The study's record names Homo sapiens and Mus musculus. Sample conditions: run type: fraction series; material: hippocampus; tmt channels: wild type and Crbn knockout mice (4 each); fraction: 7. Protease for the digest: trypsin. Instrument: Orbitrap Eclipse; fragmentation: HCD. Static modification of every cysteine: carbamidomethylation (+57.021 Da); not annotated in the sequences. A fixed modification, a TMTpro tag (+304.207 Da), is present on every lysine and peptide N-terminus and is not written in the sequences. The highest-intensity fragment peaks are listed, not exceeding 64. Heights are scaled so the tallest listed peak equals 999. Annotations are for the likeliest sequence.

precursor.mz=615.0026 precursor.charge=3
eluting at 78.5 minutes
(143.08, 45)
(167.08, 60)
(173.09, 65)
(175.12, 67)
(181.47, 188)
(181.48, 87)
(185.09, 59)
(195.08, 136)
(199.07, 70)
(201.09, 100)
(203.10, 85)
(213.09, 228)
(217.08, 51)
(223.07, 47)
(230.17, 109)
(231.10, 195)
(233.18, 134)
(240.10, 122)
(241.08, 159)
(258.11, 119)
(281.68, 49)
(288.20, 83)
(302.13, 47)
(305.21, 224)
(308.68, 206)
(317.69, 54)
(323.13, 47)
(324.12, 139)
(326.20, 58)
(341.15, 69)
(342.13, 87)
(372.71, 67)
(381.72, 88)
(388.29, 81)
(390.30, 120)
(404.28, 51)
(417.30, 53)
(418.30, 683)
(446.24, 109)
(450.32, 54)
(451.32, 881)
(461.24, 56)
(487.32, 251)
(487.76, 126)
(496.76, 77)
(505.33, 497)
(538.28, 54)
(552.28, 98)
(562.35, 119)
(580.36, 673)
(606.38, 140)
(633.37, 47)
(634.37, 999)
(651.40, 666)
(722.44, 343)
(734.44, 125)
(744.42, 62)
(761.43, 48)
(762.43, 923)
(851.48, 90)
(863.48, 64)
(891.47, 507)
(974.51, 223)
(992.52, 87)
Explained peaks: 451.32 is y1 +K, 580.36 is y2 +E, 651.40 is y3 +A, 326.20 is y3²⁺, 722.44 is y4 +A, 851.48 is y5 +E, 418.30 is b1 +L, 505.33 is b2 +S, 634.37 is b3 +E, 762.43 is b4 +Q, 891.47 is b5 +E, 992.52 is b6 +T, 562.35 is y2-H2O, 281.68 is y2-H2O²⁺, 317.69 is y3-NH3²⁺, 487.32 is b2-H2O, 744.42 is b4-H2O, 974.51 is b6-H2O, 390.30 is a1, 606.38 is a3, 734.44 is a4, 863.48 is a5, 143.08 is internal AA, 173.09 is internal EA-CO, 199.07 is internal SE-H2O, 201.09 is internal EA, 203.10 is internal ET-CO, 213.09 is internal ET-H2O, 217.08 is internal SE, 231.10 is internal ET, 240.10 is internal EQ-H2O, 258.11 is internal EQ, 302.13 is internal TEA, 305.21 is cleaved tag
Likeliest peptide: LSEQETEAAEK
Assignment confidence: near certain, 99%
Calculated mass: 1841.9868 Da | Precursor mass error: -0.4 ppm | Bond coverage: 10 of 10 | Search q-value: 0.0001 | Neutral mass: 1841.986 Da | Order not fixed by the main ion series: none